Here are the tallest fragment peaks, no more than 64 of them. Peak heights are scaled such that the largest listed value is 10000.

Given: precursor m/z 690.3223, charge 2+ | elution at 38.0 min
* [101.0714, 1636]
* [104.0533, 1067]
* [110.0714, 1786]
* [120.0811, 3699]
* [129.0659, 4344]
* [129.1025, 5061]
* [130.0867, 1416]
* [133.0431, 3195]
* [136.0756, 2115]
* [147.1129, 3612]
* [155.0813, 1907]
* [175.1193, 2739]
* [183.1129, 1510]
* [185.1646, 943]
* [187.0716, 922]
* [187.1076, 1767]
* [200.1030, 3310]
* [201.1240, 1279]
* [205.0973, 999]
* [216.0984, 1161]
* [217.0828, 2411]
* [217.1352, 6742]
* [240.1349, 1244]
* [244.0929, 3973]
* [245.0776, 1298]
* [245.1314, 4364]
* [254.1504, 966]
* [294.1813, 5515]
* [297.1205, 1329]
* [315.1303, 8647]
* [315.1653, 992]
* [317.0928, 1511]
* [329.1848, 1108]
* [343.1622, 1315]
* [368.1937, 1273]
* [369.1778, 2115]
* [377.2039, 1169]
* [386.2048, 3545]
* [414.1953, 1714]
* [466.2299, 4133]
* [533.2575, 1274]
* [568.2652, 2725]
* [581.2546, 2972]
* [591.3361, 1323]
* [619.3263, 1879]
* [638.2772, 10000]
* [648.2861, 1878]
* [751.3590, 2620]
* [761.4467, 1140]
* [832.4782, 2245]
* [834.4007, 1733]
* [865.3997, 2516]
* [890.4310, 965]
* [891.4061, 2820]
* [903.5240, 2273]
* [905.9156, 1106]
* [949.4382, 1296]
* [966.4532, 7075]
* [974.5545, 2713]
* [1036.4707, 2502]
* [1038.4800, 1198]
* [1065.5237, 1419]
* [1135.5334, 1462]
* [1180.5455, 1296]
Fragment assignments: y1 = 147.1129; y2 = 294.1813; y4 = 466.2299; y5 = 581.2546; y6 = 638.2772; y7 = 751.3590; y8 = 865.3997; y9 = 966.4532; y10 = 1065.5237; y11 = 1180.5455; b2 = 129.0659; b3 = 200.1030; b4 = 315.1303; b5 = 414.1953; y1-H2O = 129.1025; y1-NH3 = 130.0867; b4-H2O = 297.1205; a2 = 101.0714; a5 = 386.2048; internal-VT-H2O = 183.1129; internal-AD = 187.0716; internal-VT = 201.1240; internal-TN = 216.0984; internal-GAD = 244.0929; internal-VTN = 315.1653; internal-TNI = 329.1848; internal-GADV = 343.1622; immonium F = 120.0811
Candidates, best first:
#1 AGADVTNIGDGDFK | very likely
Modifications: none
Theoretical neutral mass: 1378.6365 Da
Cleavages seen: 11 of 13
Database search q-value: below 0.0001
Protein match: Thioredoxin (trx, Q1D902)
Residues: 2-15
Protein's organism: Myxococcus xanthus
Observed mass: 1378.630 Da
Stretches of unproven order: A1-G2, G11-D12
Likely co-fragmented peptide: SSC[Carbamidomethyl]AAAAAVTLTEK/2 at m/z 690.34, with y3 = 377.2039; y5 = 591.3361; y8 = 832.4782; y10 = 974.5545

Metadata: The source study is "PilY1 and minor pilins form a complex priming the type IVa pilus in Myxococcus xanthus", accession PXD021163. Sample source (organism): Myxococcus xanthus DK 1622. Recorded for this sample: strain: DK1622 derivative. The enzyme used for digestion was trypsin. Mass spectrometer: Q Exactive.